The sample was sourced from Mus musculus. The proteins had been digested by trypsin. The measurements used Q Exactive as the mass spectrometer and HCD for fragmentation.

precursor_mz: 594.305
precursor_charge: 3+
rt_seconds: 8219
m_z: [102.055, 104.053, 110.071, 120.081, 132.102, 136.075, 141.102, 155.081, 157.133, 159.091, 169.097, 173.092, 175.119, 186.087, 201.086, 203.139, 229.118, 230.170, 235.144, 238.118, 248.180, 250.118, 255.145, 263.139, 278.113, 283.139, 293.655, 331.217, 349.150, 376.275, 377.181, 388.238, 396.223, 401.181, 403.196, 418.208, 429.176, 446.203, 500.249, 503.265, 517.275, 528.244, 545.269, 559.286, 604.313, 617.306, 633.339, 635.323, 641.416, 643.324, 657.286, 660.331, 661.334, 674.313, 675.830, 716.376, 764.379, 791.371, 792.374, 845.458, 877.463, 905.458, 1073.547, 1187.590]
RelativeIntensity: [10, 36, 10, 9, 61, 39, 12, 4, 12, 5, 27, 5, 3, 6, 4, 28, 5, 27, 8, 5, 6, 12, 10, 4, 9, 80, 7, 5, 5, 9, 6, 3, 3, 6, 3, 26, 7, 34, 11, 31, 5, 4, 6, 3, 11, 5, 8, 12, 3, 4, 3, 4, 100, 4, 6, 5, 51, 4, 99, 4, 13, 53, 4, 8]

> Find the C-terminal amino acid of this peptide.
That is leucine or isoleucine (L/I).

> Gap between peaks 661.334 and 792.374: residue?
The gap amounts to 131.040; the matching residue is methionine (M) at residue mass 131.040.

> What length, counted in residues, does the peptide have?
The peptide has 15 residues.

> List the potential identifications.
[TMT6plex]-TGDTGMLPANYVEAI (99%)

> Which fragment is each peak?
132.10 [y1], 203.14 [y2], 331.22 [b1], 388.24 [b2], 503.27 [b3], 604.31 [b4], 661.33 [b5], 792.37 [b6], 905.46 [b7], 1073.55 [b9], 1187.59 [b10], 643.32 [b5-H2O], 633.34 [a5], 764.38 [a6], 877.46 [a7], 141.10 [PA-CO internal], 169.10 [PA internal], 173.09 [EA-CO internal], 186.09 [AN internal], 201.09 [EA internal], 229.12 [VE internal], 235.14 [YV-CO internal], 250.12 [NY-CO internal], 263.14 [YV internal], 278.11 [NY internal], 283.14 [PAN internal], 349.15 [ANY internal], 377.18 [NYV internal], 396.22 [LPAN internal], 446.20 [PANY internal], 545.27 [PANYV internal], 674.31 [PANYVE internal], 102.06 [Imm-E], 104.05 [Imm-M], 136.08 [Imm-Y], 230.17 [tag ion]

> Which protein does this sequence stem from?
LIM and SH3 domain protein 1 (Lasp1, Q61792), residues 249 to 263.

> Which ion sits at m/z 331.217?
m/z: 331.217 | Ion: b1 | Description: the first residue (T), charge 1+

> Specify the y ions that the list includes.
y1 and y2.